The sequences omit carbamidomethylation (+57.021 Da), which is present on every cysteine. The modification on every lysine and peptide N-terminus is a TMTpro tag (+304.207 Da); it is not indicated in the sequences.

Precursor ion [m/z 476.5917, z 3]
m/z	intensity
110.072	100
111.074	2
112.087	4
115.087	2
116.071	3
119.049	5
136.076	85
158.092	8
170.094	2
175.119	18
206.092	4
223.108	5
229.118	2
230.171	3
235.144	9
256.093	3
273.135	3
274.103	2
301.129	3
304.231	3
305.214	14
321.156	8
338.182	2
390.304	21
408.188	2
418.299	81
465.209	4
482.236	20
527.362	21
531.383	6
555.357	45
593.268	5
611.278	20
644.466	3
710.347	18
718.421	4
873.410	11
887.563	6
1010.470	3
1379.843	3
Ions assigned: 175.119 -> y1 +R, 338.182 -> y2 +Y, 482.236 -> y4 +GS, 611.278 -> y5 +E, 710.347 -> y6 +V, 873.410 -> y7 +Y, 1010.470 -> y8 +H, 418.299 -> b1 +L, 555.357 -> b2 +H, 718.421 -> b3 +Y, 158.092 -> y1-NH3, 321.156 -> y2-NH3, 408.188 -> y3-NH3, 465.209 -> y4-NH3, 593.268 -> y5-H2O, 390.304 -> a1, 527.362 -> a2, 229.118 -> int VE, 256.093 -> int EGS-H2O, 273.135 -> int HY-CO, 274.103 -> int EGS, 301.129 -> int HY, 110.072 -> imm(H), 112.087 -> imm(R-NH3), 136.076 -> imm(Y), 305.214 -> tag ion, 111.074 -> imm(H) isotope
Putative peptide: LHYVEGSYR
ID confidence: 0.99
Mods: only the fixed ones; Elemental formula: C59[13C]7H99N15[15N]2O18; Theoretical neutral mass: 1426.7530 Da; Precursor mass error: +0.2 ppm; Share of listed intensity explained: 91%; Bond coverage: 7 of 8; Species: Homo sapiens; Residues whose order the peaks leave open: G6-S7

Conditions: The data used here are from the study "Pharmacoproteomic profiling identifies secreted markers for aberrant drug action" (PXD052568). The biological material was derived from Homo sapiens. Digestion protease: trypsin.